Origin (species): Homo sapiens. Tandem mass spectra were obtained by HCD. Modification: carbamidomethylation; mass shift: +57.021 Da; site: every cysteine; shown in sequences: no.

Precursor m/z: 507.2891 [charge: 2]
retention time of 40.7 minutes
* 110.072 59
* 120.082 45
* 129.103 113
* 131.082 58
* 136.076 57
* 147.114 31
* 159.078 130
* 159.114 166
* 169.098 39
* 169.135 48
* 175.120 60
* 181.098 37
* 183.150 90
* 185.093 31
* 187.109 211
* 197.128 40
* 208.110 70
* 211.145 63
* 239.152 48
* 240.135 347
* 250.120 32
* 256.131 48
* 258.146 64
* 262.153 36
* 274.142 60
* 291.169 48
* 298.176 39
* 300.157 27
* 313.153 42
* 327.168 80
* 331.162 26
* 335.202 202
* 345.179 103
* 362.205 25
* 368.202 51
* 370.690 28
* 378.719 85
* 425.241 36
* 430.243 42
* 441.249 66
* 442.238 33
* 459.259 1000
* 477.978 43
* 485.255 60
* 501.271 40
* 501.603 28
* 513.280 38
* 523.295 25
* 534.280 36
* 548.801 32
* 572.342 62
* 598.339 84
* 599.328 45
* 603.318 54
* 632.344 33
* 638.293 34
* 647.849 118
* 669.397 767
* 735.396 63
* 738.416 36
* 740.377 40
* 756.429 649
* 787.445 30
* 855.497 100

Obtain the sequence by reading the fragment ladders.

Precursor m/z 507.2891, charge 2+, neutral mass 1012.564 Da.

y series, read from the C-terminus, beginning at water plus a proton (19.018):
y1 147.114: +128.096 = K
y3 291.169: +144.055 = maybe G + S; order not shown
y4 362.205: +71.036 = A
y5 459.259: +97.054 = P
y6 572.342: +113.083 = L/I
y7 669.397: +97.055 = P
y8 756.429: +87.032 = S
y9 855.497: +99.068 = V
Step from the last y ion to MH+: 158.07 = maybe A + S, or G + T; order not shown

b series read N-terminus first; origin at a proton (1.007):
b2 159.078: +158.071 = maybe A + S, or G + T; order not shown
b3 258.146: +99.068 = V
b4 345.179: +87.033 = S

Result: [158.071]VSPLPA[144.055]K, incomplete where a mass is shown. I and L are not distinguished.

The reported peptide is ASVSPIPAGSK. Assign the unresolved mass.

AS weighs 158.069, for the gap of 158.071.
GS weighs 144.053, for the gap of 144.055.
Peptide mass: 1012.555 Da (calculated).

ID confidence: 99%
Assigned peaks:
- y1 +K, 147.114
- y3 +GS, 291.169
- y4 +A, 362.205
- y5 +P, 459.259
- y6 +I, 572.342
- y7 +P, 669.397
- y7^2, 335.202
- y8 +S, 756.429
- y8^2, 378.719
- y9 +V, 855.497
- b2 +AS, 159.078
- b3 +V, 258.146
- b4 +S, 345.179
- y1-H2O, 129.103
- y3-NH3, 274.142
- y5-H2O, 441.249
- y8-H2O, 738.416
- b3-H2O, 240.135
- b4-H2O, 327.168
- a2, 131.082
- int SV-CO, 159.114
- int PA, 169.098
- int PI-CO, 183.150
- int SP, 185.093
- int SV, 187.109
- int PI, 211.145
- int SPI, 298.176
- int PAGS, 313.153